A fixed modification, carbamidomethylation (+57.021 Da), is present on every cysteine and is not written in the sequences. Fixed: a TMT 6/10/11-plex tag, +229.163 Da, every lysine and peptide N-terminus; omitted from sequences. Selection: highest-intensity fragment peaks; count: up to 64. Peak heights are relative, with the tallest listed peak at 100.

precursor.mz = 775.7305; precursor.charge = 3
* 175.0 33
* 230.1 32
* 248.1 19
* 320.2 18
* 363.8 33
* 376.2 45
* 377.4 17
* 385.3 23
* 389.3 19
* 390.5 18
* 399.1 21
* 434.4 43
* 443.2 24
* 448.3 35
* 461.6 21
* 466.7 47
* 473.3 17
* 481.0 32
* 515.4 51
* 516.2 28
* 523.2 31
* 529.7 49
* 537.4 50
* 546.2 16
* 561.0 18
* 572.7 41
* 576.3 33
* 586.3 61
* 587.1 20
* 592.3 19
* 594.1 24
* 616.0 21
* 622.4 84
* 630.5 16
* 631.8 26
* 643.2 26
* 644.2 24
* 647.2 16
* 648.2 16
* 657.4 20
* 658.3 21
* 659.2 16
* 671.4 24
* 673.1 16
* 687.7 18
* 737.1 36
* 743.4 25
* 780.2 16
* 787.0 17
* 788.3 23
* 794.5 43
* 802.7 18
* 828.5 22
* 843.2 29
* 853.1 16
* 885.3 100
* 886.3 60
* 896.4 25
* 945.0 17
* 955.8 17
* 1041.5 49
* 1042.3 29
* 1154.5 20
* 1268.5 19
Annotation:
- 175.0: y1 +R
- 515.4: y4 +QPD
- 788.3: y7 +GSE
- 885.3: y8 +P
- 443.2: y8++
- 1041.5: y10 +GV
- 1154.5: y11 +L
- 737.1: b4
- 448.3: b6++ +SA
- 529.7: b7++ +Y
- 586.3: b8++ +L
- 671.4: b10++ +LG
- 320.2: b4-H3PO4++
- 363.8: b5-H3PO4++
- 399.1: b6-H3PO4++
- 481.0: b7-H3PO4++
- 537.4: b8-H3PO4++
- 594.1: b9-H3PO4++
- 622.4: b10-H3PO4++
- 643.2: b9++ or y18-H3PO4+++
- 886.3: y8 isotope
- 1042.3: y10 isotope
Suggested sequence: ARLS[Phospho]SAYLLGVPGSEQPDR
Probability correct: 0.55
Next best: ARLSS[Phospho]AYLLGVPGSEQPDR (0.40)
Localization is not certain.
Protein: Arf-GAP with Rho-GAP domain, ANK repeat and PH domain-containing protein 1 (ARAP1, Q96P48) | Organism: Homo sapiens | Neutral mass: 2324.170 Da

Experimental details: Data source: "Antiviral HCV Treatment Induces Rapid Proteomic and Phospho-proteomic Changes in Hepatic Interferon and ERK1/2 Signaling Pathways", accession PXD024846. The analysed material came from Homo sapiens. Recorded for this sample: material: liver biopsy; clinical group: chronic hepatitis C virus infection; treatment: before and after direct-acting antiviral therapy mixed in TMT plex. Instrument of acquisition: Orbitrap Fusion. Fragment tolerance: 0.5 m/z.